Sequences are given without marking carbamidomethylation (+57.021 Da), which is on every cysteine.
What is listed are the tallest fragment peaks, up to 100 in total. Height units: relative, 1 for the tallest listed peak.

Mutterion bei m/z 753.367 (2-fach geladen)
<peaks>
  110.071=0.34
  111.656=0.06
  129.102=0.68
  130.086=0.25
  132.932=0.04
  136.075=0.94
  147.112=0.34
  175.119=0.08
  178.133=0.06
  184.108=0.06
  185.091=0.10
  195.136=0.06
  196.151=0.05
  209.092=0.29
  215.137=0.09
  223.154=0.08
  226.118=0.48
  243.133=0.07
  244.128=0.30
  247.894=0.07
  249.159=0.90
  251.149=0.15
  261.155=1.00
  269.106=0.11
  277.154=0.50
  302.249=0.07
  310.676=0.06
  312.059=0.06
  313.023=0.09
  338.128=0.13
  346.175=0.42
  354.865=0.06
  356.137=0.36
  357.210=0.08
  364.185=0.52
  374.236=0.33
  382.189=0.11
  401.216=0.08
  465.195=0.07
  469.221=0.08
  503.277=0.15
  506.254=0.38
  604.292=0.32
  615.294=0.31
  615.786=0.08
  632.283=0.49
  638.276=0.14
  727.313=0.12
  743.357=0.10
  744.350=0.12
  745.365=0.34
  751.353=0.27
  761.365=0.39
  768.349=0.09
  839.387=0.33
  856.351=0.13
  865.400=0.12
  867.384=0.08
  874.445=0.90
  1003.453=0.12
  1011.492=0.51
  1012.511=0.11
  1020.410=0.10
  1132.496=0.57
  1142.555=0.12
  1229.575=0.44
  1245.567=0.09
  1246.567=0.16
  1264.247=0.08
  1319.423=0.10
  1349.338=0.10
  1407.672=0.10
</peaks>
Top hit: LYSMHLEEEINK (prob. 99%)
Modified residues: none
Molecular formula: C66H104N16O22S
Calculated monoisotopic mass: 1504.7232 Da
Share of listed intensity explained: 77%
Bonds covered: 9 of 11
Protein's organism: Homo sapiens
Order not fixed by the main ion series: L1-Y2
Fragment annotation:
Imm-H: 110.071
y1-18: 129.102
y1-17: 130.086
Imm-Y: 136.075
y1: 147.112
internal-LE-28: 215.137
internal-HL-28: 223.154
internal-LE: 243.133
y2-17: 244.128
a2: 249.159
internal-HL: 251.149
y2: 261.155
internal-MH: 269.106
b2: 277.154
internal-SMH-18: 338.128
b3-18: 346.175
internal-SMH: 356.137
y3-17: 357.210
b3: 364.185
y3: 374.236
internal-MHL: 382.189
internal-SMHL: 469.221
y4: 503.277
y8^2: 506.254
a5: 604.292
y10^2: 615.294
b5: 632.283
y6-18: 743.357
prec-18^2: 744.350
b6: 745.365
y6: 761.365
y7: 874.445
b8: 1003.453
y8: 1011.492
b9: 1132.496
y9: 1142.555
y10: 1229.575
b10: 1245.567

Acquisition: The sample material stems from Homo sapiens. Digest: trypsin. Fragmentation technique: HCD.